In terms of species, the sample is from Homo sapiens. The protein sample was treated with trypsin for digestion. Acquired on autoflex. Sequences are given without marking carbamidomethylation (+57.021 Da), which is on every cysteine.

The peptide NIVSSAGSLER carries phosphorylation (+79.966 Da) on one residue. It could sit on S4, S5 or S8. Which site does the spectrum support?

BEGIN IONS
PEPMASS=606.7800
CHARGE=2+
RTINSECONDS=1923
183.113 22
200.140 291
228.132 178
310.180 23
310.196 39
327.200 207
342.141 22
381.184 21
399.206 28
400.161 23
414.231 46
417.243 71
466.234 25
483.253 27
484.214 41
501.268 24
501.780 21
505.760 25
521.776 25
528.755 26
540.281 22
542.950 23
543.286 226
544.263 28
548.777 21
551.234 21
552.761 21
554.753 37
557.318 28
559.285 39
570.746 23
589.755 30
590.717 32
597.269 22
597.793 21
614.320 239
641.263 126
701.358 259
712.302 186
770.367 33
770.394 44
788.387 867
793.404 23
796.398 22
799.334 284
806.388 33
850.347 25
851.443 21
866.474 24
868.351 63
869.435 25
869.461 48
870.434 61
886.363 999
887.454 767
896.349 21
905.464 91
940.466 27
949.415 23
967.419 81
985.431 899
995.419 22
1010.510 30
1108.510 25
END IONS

The answer is S8, corresponding to NIVSSAGS[+79.9663]LER. There is a fit between b5 at 501.268, y5 at 641.263 and y6 at 712.302 and S8, and none between b5 at 501.268, y5 at 641.263 and y6 at 712.302 and S5. Compatible with y5 at 641.263, y6 at 712.302 and y7 at 799.334: S8. Not compatible: S4.

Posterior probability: 99%
Fragment ions: 886.363 is y8, 985.431 is y9, 788.387 is y8-H3PO4, 887.454 is y9-H3PO4, 200.140 is a2, 799.334 is y7, 701.358 is y7-H3PO4, 614.320 is y6-H3PO4, 543.286 is y5-H3PO4, 327.200 is b3, 712.302 is y6, 228.132 is b2, 641.263 is y5, 967.419 is y9-H2O, 417.243 is y3, 868.351 is y8-H2O, 414.231 is b4, 484.214 is y9-H2O^2, 483.253 is b5-H2O, 940.466 is b10-H3PO4, 501.268 is b5, 310.180 is b3-NH3